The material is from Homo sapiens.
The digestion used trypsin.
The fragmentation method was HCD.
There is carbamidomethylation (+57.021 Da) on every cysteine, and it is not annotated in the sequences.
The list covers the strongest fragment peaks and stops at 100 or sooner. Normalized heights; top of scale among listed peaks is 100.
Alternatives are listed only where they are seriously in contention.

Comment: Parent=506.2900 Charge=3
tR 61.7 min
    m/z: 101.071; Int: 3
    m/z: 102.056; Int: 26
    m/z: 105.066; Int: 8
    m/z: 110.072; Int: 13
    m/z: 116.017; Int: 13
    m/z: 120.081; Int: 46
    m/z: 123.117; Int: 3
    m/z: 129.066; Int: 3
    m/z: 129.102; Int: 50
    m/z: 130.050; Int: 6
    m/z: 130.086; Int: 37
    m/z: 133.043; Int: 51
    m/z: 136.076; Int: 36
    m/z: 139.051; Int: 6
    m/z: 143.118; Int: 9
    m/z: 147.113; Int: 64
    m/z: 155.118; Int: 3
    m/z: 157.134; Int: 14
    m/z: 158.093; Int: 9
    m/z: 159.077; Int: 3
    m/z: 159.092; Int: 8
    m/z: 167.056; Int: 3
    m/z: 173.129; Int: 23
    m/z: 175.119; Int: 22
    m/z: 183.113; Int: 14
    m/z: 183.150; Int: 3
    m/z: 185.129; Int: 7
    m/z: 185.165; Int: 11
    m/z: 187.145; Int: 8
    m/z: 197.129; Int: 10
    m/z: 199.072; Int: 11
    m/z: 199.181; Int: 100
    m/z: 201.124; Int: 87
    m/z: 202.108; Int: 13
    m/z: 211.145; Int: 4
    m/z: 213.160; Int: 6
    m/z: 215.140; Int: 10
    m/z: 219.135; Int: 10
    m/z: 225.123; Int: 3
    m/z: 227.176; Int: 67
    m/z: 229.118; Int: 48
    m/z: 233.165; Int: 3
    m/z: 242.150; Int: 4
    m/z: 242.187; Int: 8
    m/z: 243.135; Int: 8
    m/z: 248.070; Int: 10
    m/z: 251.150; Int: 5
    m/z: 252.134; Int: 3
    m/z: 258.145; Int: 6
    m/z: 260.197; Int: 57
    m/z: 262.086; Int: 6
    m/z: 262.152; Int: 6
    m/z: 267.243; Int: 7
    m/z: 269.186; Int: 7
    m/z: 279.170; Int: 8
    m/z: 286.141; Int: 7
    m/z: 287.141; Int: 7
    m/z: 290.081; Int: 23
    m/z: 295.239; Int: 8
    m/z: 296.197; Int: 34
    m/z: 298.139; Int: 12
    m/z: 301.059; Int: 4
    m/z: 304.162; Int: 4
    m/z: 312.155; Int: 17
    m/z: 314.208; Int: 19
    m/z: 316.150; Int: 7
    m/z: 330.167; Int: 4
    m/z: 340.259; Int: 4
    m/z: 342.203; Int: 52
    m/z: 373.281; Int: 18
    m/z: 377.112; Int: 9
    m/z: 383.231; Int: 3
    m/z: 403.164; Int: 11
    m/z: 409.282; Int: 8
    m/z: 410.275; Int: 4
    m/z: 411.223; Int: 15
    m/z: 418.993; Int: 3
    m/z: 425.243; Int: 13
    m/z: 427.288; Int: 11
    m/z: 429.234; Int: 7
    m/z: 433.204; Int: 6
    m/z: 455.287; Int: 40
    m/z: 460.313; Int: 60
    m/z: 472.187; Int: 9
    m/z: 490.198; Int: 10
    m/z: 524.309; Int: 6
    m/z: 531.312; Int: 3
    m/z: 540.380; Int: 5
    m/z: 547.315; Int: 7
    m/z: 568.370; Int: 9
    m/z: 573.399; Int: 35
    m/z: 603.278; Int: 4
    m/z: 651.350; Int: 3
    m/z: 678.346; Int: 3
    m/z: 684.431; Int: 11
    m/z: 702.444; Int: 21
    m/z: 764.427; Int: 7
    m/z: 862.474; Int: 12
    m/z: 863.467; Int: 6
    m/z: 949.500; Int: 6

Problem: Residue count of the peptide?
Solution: Its length is 13 residues.

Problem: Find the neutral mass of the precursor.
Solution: 1515.848 Da = 3 × (m/z − 1.00728).

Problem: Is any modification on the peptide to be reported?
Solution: None.

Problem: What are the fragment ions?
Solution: {"y1+ +K": 147.113, "y2+ +L": 260.197, "y3+ +L": 373.281, "y3++": 187.145, "y4+ +S": 460.313, "y5+ +I": 573.399, "y6+ +E": 702.444, "y7+ +C": 862.474, "y8+ +S": 949.500, "b2+ +LL": 227.176, "b3+ +L": 340.259, "b4+ +D": 455.287, "b5+ +L": 568.370, "y1-H2O+": 129.102, "y1-NH3+": 130.086, "y2-H2O+": 242.187, "y6-H2O+": 684.431, "a2+": 199.181, "a5+": 540.380, "internal ISL-H2O": 296.197, "internal DLS-H2O": 298.139, "internal EIS-H2O": 312.155, "internal ISL": 314.208, "internal DLS": 316.150, "internal EIS": 330.167, "internal LLD": 342.203, "internal SCE": 377.112, "internal CEI": 403.164, "internal LDLS": 429.234, "internal LSCE": 490.198, "E immonium": 102.056, "C(cam) immonium": 133.043}

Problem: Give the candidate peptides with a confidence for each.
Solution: LLLDLSCEISLLK - 0.90

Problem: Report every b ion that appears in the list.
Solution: b2, b3, b4 and b5.